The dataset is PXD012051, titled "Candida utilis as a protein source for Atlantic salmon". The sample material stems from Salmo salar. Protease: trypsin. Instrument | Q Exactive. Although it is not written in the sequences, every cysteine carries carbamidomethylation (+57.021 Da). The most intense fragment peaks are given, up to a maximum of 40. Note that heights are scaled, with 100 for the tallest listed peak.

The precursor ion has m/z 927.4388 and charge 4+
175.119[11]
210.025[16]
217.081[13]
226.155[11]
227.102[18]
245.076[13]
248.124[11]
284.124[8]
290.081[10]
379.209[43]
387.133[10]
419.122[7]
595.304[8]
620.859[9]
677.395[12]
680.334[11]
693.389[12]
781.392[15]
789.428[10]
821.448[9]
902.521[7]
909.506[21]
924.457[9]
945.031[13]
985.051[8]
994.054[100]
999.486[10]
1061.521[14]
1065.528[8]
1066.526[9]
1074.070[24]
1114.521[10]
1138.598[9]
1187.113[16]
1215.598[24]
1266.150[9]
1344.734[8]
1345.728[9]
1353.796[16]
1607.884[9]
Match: no confident match
Observed mass: 3705.726 Da